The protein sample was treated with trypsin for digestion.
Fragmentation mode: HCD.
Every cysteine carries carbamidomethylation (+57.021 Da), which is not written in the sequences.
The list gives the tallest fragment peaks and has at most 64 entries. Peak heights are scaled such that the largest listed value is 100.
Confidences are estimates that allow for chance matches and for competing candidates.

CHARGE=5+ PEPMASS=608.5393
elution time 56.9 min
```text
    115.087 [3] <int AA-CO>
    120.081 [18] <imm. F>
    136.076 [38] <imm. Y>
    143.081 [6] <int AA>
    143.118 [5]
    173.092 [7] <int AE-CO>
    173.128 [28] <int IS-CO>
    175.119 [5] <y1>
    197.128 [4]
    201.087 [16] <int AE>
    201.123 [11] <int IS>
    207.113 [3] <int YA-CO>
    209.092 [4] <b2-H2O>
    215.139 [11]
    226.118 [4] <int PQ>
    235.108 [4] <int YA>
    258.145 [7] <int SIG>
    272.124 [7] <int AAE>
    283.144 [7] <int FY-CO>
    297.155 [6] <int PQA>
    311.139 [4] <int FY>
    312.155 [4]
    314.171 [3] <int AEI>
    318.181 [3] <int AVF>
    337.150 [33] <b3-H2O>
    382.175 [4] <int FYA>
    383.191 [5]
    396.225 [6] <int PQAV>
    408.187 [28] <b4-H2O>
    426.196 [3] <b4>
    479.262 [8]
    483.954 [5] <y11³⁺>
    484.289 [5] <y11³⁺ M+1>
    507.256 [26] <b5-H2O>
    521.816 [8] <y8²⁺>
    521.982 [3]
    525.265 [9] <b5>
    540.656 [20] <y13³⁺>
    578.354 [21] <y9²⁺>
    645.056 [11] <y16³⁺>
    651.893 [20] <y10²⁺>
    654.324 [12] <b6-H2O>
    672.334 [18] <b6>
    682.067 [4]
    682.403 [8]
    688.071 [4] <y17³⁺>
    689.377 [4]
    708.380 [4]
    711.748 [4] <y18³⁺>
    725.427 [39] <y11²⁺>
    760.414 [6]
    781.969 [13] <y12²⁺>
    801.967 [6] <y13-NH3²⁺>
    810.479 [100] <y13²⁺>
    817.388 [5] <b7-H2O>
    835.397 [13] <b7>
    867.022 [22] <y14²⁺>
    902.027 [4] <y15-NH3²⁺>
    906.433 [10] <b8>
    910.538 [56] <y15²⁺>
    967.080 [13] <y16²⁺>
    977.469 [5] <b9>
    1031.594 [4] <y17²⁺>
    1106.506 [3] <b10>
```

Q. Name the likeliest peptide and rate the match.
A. EPQAVFYAAEISIGLFFLHKRGIIYR
P(correct): 99%

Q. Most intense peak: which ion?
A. The m/z 810.479 peak is y13²⁺, meaning the last 13 residues (GLFFLHKRGIIYR), charge 2+.

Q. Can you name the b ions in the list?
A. b4, b5, b6, b7, b8, b9 and b10.

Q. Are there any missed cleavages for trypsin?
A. missed=2; after K20 and R21.